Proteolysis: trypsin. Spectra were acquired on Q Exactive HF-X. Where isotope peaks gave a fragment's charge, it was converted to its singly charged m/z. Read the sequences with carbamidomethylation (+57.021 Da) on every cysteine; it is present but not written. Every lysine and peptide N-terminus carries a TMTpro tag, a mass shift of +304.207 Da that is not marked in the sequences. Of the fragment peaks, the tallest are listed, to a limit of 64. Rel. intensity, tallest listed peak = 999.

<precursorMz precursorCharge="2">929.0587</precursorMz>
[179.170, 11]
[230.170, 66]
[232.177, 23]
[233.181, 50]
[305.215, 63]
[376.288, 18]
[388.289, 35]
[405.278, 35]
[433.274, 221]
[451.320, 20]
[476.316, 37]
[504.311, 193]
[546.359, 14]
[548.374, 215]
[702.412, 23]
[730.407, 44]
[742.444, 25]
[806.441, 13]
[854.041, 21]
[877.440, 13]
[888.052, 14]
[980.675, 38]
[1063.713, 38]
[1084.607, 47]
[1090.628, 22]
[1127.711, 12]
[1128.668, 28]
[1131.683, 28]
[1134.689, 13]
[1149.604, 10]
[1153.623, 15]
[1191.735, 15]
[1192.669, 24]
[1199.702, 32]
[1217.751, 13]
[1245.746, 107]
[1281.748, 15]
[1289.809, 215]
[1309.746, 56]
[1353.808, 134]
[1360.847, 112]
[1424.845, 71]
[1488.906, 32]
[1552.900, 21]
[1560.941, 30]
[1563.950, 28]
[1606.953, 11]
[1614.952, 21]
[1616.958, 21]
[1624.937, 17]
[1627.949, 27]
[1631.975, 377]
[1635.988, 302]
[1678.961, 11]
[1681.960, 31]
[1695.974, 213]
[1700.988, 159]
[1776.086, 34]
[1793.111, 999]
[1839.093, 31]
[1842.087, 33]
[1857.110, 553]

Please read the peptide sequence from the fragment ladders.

The precursor, m/z 929.0587 with charge state 2+, has neutral mass 1856.103 Da.

Take water plus a proton (19.018) as the start and read the y series from the C-terminus:
y1 451.320: +432.302 = K(+304.21)
y2 548.374: +97.054 = P
y3 980.675: +432.301 = K(+304.21)
y4 1127.711: +147.036 = M(+15.99)
y6 1353.808: +226.097 = a gap that could be E + P
y7 1424.845: +71.037 = A
Beyond the last y ion, up to the whole peptide (MH+): 432.27 = Q with the terminal +304.21

b-ion ladder, read starting at the N-terminus, from a single proton (1.007):
b1 433.274: +432.267 = Q with the terminal +304.21
b2 504.311: +71.037 = A
b4 730.407: +226.096 = a gap that could be E + P
b5 877.440: +147.033 = M(+15.99)
b6 1309.746: +432.306 = K(+304.21)
From the last b ion to the whole peptide (MH+, less water): 529.35 = a gap that could be K(+304.21) + P

What the steps support is QA<gap 226.096>M[+15.9949]KPK; they leave the rest open.

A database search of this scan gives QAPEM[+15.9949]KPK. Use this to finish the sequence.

PE accounts for the 226.096 gap (calc. 226.095).
Peptide mass: 1856.101 Da (calculated).

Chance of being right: 99%
Peak identities: 305.215 [intact tag] | 405.278 [a1] | 433.274 [b1] | 451.320 [y1] | 476.316 [a2] | 504.311 [b2] | 548.374 [y2] | 702.412 [a4] | 730.407 [b4] | 806.441 [PEM[+15.9949]K internal] | 877.440 [b5] | 980.675 [y3] | 1063.713 [y4-CH4SO] | 1127.711 [y4] | 1245.746 [b6-CH4SO] | 1281.748 [a6] | 1289.809 [y6-CH4SO] | 1309.746 [b6] | 1353.808 [y6] | 1360.847 [y7-CH4SO] | 1424.845 [y7] | 1857.110 [p]